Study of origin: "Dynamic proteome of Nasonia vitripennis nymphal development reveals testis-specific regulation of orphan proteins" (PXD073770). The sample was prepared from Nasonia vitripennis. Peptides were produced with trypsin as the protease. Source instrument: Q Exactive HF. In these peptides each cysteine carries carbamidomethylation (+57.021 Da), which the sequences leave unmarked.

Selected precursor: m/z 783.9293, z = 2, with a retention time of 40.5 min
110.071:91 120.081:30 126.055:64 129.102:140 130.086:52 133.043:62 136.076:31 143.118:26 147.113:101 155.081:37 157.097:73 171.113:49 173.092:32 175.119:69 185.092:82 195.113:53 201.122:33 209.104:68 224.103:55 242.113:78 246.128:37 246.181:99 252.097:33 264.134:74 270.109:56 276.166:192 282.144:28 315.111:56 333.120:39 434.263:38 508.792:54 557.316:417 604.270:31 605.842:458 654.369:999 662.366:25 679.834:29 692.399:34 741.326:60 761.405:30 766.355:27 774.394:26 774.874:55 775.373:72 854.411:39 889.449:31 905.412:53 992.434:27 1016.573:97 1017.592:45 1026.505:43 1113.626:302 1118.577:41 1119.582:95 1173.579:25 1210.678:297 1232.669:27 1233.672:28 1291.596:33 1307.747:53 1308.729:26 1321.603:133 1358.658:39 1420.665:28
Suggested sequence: ATSPPPPQVTTTITR
Posterior probability: 99%
Mods: none
Elemental formula: C68H115N19O23
Theoretical neutral mass: 1565.8413 Da
Matched intensity: 60%
Bonds covered: 8 of 14
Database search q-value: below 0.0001
Precursor neutral mass: 1565.844 Da
Fragment matches:
y12^2: 654.369
y11^2: 605.842
y10^2: 557.316
y10: 1113.626
y11: 1210.678
y2: 276.166
y9: 1016.573
int(SP): 185.092
b3-18: 242.113
int(SPP-18): 264.134
int(SP-28): 157.097
y1: 175.119
y9^2: 508.792
int(PP): 195.113
b2-18: 155.081
y6: 692.399
int(VT): 201.122
b2: 173.092
int(SPP): 282.144